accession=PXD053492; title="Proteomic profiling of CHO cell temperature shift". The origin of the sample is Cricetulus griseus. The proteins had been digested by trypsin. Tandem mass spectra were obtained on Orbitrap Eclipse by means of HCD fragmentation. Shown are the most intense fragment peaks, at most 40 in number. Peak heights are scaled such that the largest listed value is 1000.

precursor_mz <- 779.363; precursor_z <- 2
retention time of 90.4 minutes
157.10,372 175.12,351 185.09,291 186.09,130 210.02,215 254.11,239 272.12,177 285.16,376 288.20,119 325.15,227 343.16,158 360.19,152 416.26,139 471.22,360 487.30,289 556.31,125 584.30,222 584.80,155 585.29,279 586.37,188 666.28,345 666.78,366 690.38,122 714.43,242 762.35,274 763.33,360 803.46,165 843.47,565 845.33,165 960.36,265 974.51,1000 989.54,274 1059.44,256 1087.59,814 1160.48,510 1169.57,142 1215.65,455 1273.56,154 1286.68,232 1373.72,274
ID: VGQITVDMMYGGMR (probable)
Mods: none; Formula: C65H108N18O20S3; Monoisotopic mass: 1556.7149 Da; Matched intensity: 20%; Cleavages seen: 6 of 13; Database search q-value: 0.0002; Protein match: Citrate synthase (Cs, A0A9J7F5P3); Location: 60-73; Measured neutral mass: 1556.711 Da; Specificity: one end was not made by the enzyme
Fragment matches: 157.10 (b2), 175.12 (y1), 285.16 (b3), 960.36 (y8), 1059.44 (y9), 1160.48 (y10), 1273.56 (y11)